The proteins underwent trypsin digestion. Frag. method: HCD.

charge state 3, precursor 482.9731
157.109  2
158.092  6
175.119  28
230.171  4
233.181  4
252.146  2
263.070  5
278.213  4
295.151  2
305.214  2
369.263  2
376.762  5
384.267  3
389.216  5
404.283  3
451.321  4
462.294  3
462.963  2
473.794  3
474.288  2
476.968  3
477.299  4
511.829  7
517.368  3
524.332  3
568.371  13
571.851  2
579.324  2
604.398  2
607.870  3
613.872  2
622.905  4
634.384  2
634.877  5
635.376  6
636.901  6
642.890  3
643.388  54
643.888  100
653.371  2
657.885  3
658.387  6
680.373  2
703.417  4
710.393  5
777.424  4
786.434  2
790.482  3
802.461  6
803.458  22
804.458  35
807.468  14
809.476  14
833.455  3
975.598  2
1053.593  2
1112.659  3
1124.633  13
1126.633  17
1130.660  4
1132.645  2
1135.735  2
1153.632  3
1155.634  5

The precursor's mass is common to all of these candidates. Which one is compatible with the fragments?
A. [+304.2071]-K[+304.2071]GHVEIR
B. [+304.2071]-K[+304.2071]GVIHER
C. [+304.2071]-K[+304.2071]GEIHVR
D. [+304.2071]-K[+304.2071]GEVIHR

Candidate D: [+304.2071]-K[+304.2071]GEVIHR. The b and y ions that match come to 5 for A, 5 for B, 7 for C and 10 for D.

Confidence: 0.99
Annotation: y1-H2O = 157.109, y1-NH3 = 158.092, y1 = 175.119, y2-NH3 = 295.151, whole tag = 305.214, b1 2+ = 369.263, b3 2+ = 462.294, precursor-H2O 3+ = 476.968, precursor-NH3 3+ = 477.299, b4 2+ = 511.829, y4 = 524.332, b5 2+ = 568.371, b6 2+ = 636.901, y5 = 653.371, y6 = 710.393, b5 = 1135.735